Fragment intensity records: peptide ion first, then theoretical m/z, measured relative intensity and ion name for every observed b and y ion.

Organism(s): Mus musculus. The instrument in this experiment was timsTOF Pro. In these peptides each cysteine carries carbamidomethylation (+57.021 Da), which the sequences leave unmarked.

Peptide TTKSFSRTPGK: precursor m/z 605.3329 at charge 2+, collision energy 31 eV
301.187 52 y3
331.198 100 b3
558.336 36 y5
645.368 36 y6
792.436 71 y7
808.431 65 b7
879.468 30 y8
909.479 42 b8
1007.563 45 y9

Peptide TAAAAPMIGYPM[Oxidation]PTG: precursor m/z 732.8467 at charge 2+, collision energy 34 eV
315.166 41 b4
386.203 100 b5
421.175 28 y4
483.256 9 b6
518.228 74 y5
614.297 35 b7
681.291 32 y6
727.381 31 b8
738.313 18 y7
784.402 31 b9
851.397 43 y8
947.466 17 b10
1079.490 7 y10

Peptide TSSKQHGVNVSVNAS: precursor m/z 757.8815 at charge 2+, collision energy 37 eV
390.198 78 y4
404.214 100 b4
477.230 64 y5
532.273 91 b5
576.299 15 y6
669.331 46 b6
690.342 22 y7
726.353 36 b7
789.410 29 y8
825.421 47 b8
846.432 60 y9
939.464 26 b9
983.490 64 y10
1038.533 51 b10

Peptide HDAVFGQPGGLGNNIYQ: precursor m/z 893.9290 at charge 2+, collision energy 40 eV
310.140 53 y2
423.199 56 b4
570.267 57 b5
651.310 22 y5
755.347 100 b7
878.437 42 y8
935.458 48 y9
1032.511 72 y10
1079.527 52 b11

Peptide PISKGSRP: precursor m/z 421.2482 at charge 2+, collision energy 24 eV
298.176 17 b3
359.204 6 y3
416.225 41 y4
426.271 2 b4
483.293 10 b5
544.320 14 y5
631.352 100 y6
726.426 10 b7
744.436 29 y7

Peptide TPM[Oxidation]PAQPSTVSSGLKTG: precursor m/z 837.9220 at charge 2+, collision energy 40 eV
443.196 57 b4
514.233 59 b5
562.320 42 y6
642.292 100 b6
936.500 26 y10
1033.552 25 y11

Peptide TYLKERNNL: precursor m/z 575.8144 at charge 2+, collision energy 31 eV
360.188 8 y3
378.202 21 b3
516.289 25 y4
635.340 8 b5
645.331 51 y5
773.426 100 y6
791.441 2 b6
886.510 50 y7
905.484 12 b7
1019.527 10 b8
1049.574 2 y8

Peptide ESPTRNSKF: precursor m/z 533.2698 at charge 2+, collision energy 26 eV
381.213 76 y3
571.283 57 b5
651.357 44 y5
685.326 89 b6
752.405 50 y6
772.358 63 b7
849.458 100 y7
900.453 56 b8
936.490 19 y8